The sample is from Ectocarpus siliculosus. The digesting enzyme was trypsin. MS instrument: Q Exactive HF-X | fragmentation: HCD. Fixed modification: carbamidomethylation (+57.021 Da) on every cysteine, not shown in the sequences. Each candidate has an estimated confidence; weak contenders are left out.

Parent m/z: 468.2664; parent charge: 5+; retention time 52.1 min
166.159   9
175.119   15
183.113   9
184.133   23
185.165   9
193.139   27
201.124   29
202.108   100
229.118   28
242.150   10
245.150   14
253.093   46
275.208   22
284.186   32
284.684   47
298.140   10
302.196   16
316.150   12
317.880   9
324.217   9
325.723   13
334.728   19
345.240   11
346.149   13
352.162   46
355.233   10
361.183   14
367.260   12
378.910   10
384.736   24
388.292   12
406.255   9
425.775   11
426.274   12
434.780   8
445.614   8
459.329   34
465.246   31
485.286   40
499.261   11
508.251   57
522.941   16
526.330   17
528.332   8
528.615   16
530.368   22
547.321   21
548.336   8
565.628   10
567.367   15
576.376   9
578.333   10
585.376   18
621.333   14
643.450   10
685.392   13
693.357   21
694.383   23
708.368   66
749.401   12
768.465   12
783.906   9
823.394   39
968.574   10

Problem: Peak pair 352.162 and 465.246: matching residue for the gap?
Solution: Peak-to-peak difference 113.084; matches leucine or isoleucine (L/I), residue mass 113.084.

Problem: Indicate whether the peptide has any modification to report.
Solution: None to report.

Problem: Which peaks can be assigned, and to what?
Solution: 275.208 -> y2+ +KK, 388.292 -> y3+ +I, 459.329 -> y4+ +A, 530.368 -> y5+ +A, 643.450 -> y6+ +L, 253.093 -> b2+ +DH, 352.162 -> b3+ +V, 465.246 -> b4+ +L, 578.333 -> b5+ +I, 693.357 -> b6+ +D, 499.261 -> b13+++, 783.906 -> b14++ +A, 522.941 -> b14+++, 565.628 -> b15+++ +Q

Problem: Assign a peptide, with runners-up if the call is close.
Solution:
  DHVLIDLVHTHTNAQLAAIKK | almost certain, 99%
Probably co-isolated: LDSLFADR, 2+, precursor 468.74. Ions: 175.119 -> y1+, 229.118 -> b2+, 316.150 -> b3+, 361.183 -> y3+, 508.251 -> y4+, 621.333 -> y5+, 708.368 -> y6+, 823.394 -> y7+